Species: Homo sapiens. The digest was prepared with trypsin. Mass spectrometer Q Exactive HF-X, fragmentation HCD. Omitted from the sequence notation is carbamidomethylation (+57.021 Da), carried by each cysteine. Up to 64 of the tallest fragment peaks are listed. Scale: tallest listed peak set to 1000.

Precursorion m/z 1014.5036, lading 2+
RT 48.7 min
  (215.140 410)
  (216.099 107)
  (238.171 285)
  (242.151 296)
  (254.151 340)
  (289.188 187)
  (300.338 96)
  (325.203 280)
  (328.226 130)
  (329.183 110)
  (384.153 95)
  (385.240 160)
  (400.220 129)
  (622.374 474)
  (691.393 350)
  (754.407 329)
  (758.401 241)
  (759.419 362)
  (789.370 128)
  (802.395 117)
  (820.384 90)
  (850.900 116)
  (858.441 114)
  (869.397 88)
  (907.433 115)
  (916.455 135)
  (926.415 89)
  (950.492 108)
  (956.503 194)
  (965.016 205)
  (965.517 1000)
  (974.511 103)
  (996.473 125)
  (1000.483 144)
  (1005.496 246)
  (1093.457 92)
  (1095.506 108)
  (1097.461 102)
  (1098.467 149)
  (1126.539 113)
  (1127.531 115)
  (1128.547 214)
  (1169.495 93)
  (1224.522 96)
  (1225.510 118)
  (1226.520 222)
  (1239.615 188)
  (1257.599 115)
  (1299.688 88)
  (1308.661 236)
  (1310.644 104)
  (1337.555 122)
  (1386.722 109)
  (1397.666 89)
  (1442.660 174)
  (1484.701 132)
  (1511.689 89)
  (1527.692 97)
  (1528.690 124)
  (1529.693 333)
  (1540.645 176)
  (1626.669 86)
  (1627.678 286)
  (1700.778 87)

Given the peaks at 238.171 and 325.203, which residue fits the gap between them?
The difference is 87.032, which corresponds to serine (S), residue mass 87.032.

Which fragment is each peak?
{"965.517": "p-H3PO4++", "622.374": "y6", "215.140": "b2", "691.393": "y7-H3PO4", "238.171": "y2", "325.203": "y3", "1005.496": "p-H2O++", "758.401": "y15-H3PO4++", "1308.661": "b13-H3PO4", "1239.615": "b12", "1484.701": "y14", "328.226": "b3", "789.370": "y7", "850.900": "y16++", "907.433": "y17++", "858.441": "y17-H3PO4++", "1386.722": "y14-H3PO4", "216.099": "int SQ", "1310.644": "y12", "1397.666": "y13", "1299.688": "y13-H3PO4", "1700.778": "y16"}

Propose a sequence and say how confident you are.
TLLSESSSQSSK[+4.0251]S[+79.9663]PSLSSK[+4.0251]
ID confidence: 95%
Alternatives: none in contention